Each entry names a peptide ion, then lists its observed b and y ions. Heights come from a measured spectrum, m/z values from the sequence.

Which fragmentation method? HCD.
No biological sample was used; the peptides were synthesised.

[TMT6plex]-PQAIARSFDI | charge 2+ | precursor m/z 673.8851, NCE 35
132.102 20 y1
247.129 60 y2
433.774 170 b6(2+)
455.282 90 b2
477.290 60 b7(2+)
526.319 150 b3
550.824 80 b8(2+)
608.338 999 b9(2+)
639.403 180 b4
708.367 50 y6
710.440 110 b5
821.452 30 y7
892.489 60 y8
1020.547 20 y9

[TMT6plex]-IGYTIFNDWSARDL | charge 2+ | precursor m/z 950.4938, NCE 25
247.129 10 y2
343.254 400 b1
400.276 90 b2
403.230 30 y3
474.267 30 y4
561.299 60 y5
563.339 170 b3
664.387 110 b4
747.378 999 y6
777.471 180 b5
827.433 250 b12(2+)
884.946 599 b13(2+)
924.539 90 b6
976.448 60 y8
1038.582 50 b7
1123.517 70 y9
1153.609 649 b8
1236.601 40 y10
1339.688 40 b9
1500.712 30 y12
1557.733 140 y13

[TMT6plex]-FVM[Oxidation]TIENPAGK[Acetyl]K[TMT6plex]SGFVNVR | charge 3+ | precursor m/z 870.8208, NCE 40
175.119 400 y1
274.187 100 y2
377.239 999 b1
388.230 80 y3
476.307 539 b2
487.299 70 y4
568.343 50 y8(2+)
623.342 130 b3
634.367 60 y5
653.396 40 y9(2+)
681.906 80 y10(2+)
691.389 120 y6
717.425 60 y11(2+)
724.390 120 b4
765.951 390 y12(2+)
778.421 200 y7
822.973 100 y13(2+)
944.036 120 y15(2+)
966.517 50 b6
1080.560 60 b7
1135.678 100 y8
1362.806 150 y10
1530.895 120 y12

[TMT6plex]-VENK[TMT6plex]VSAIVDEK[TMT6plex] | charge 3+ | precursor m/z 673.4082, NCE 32
329.239 120 b1
376.276 250 y1
458.281 110 b2
465.295 260 b4(2+)
505.318 619 y2
514.829 470 b5(2+)
558.345 500 b6(2+)
593.863 519 b7(2+)
620.345 350 y3
650.405 539 b8(2+)
699.940 500 b9(2+)
719.414 380 y4
723.950 130 y9(2+)
757.453 999 b10(2+)
780.972 180 y10(2+)
821.974 190 b11(2+)
832.498 130 y5
845.493 330 y11(2+)
903.535 160 y6
990.567 240 y7

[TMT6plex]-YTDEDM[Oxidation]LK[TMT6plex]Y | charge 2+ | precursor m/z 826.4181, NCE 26
393.234 250 b1
609.308 749 b3
735.881 999 b8(2+)
799.459 500 y4
853.378 999 b5
1043.528 500 y6
1259.603 250 y8

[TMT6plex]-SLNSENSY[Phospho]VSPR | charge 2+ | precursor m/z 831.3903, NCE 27
175.119 200 y1
272.172 999 y2
317.202 539 b1
359.204 649 y3
430.286 569 b2
458.272 130 y4
544.329 490 b3
631.361 230 b4
701.302 120 y5
760.404 549 b5
788.334 200 y6
902.377 420 y7
961.479 100 b7
1031.419 110 y8
1118.451 260 y9
1204.508 110 b8
1232.494 260 y10
1303.577 330 b9
1345.578 140 y11
1390.609 250 b10

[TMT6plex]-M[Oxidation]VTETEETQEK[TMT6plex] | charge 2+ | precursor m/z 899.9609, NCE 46
376.276 999 y1
377.206 340 b1
476.274 60 b2
505.318 450 y2
633.377 330 y3
706.364 30 b4
734.425 370 y4
863.467 150 y5
992.510 140 y6
1093.557 110 y7
1222.600 130 y8
1323.648 40 y9

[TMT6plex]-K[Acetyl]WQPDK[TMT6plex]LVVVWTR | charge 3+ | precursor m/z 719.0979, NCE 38
175.119 460 y1
400.276 719 b1
462.246 140 y3
561.314 90 y4
586.355 240 b2
615.400 999 y8(2+)
642.379 240 b6(2+)
660.383 80 y5
698.921 280 b7(2+)
714.414 480 b3
721.440 490 y10(2+)
748.456 599 b8(2+)
759.451 130 y6
785.469 150 y11(2+)
797.990 509 b9(2+)
847.524 340 b10(2+)
872.535 70 y7
878.509 470 y12(2+)
926.493 410 b5
991.087 190 b12(2+)
1283.751 60 b6
1441.873 110 y10